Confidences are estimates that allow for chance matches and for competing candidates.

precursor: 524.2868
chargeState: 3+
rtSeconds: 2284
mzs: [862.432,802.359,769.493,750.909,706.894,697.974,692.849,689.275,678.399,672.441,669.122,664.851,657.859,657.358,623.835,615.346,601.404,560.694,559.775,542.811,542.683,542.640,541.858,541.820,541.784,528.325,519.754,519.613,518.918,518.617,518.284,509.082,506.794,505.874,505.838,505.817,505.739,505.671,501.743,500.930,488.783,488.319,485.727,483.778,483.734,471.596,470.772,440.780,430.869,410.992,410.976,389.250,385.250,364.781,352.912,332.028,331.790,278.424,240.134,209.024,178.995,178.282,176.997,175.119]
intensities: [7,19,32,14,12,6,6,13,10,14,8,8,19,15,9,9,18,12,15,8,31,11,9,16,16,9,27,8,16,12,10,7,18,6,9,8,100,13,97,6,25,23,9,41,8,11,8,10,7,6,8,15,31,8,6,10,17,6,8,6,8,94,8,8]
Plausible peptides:
- ASVM[Oxidation]M[Oxidation]HLPALVLTR (prob. 99%)
Calculated monoisotopic mass: 1569.8371 Da
Error: +0.9 ppm
Share of listed intensity explained: 25%
Cleavages seen: 9 of 13
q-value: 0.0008
Protein match: Protein-arginine kinase (mcsB, P37570)
Organism: Bacillus subtilis
Neutral mass: 1569.839 Da
Residues whose order the peaks leave open: A1-S2, M4-H6, L12-T13
Fragment ions: y1 at 175.12; y3 at 389.25; y4 at 488.32; y5 at 601.40; y6 at 672.44; y7 at 769.49; y7²⁺ at 385.25; y11²⁺ at 657.36; y12²⁺ at 706.89; y12³⁺ at 471.60; b6 at 689.28; b7 at 802.36; b9²⁺ at 485.73; b3-H2O at 240.13; parent-H2O³⁺ at 518.28; parent-NH3³⁺ at 518.62; y11²⁺ 13C at 657.86

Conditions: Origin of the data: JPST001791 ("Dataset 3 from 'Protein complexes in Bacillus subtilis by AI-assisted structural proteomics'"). organism=Bacillus subtilis subsp. subtilis str. 168. The sample: strain: 168; material: cells, soluble proteome; treatment: in-cell crosslinking with DSSO; extract: crosslinked peptides enriched by cation exchange and size exclusion chromatography. Digestion was done with trypsin. MS/MS acquired on Orbitrap Fusion Lumos.